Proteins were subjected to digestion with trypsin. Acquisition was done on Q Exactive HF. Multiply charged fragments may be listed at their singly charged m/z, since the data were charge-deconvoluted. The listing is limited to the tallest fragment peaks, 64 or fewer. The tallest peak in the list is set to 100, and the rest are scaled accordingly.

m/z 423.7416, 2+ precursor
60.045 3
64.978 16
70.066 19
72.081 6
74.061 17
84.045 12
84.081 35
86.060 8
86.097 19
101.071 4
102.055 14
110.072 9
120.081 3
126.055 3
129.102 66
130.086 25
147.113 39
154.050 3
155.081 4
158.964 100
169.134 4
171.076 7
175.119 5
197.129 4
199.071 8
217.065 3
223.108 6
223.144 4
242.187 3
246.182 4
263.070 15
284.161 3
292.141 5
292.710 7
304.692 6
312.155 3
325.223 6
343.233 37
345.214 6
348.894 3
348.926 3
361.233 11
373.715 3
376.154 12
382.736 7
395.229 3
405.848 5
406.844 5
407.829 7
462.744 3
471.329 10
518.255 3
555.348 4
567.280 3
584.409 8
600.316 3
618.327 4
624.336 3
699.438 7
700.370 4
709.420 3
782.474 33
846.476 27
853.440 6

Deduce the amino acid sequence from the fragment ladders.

The uncharged mass of the precursor at m/z 423.7416 (2+) is 845.469 Da.

y series, read from the C-terminus, starting from water plus a proton (19.018):
y1 147.113: +128.095 = K
y2 246.182: +99.069 = V
y3 343.233: +97.051 = P
y4 471.329: +128.096 = K
y5 584.409: +113.080 = L/I
y6 699.438: +115.029 = D
Going from the last y ion to the whole peptide (MH+): 147.04 = M(+15.99)

For the b series, read from the N-terminus and start from a proton (1.007):
b2 263.070: +262.063 = a gap that could be D + M(+15.99), or M + M
b3 376.154: +113.084 = L/I
b? 700.370: +324.216 = residues left unassigned
Difference between MH+ less water and the last b ion: 128.10 = K

Spectrum assigned to M[+15.9949]DLKPVK (calc. 845.468 Da). The masses do not tell L from I, so that choice is not read from the ladders.

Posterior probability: 0.99
Interpreted peaks: 70.066 [imm(P)], 72.081 [imm(V)], 84.081 [imm(K-NH3)], 86.097 [imm(L/I)], 129.102 [y1-H2O], 130.086 [y1-NH3], 147.113 [y1], 199.071 [b2-CH4SO], 246.182 [y2], 263.070 [b2], 292.710 [y5++], 312.155 [b3-CH4SO], 325.223 [y3-H2O], 343.233 [y3], 376.154 [b3], 471.329 [y4], 584.409 [y5], 699.438 [y6], 700.370 [b6], 846.476 [p]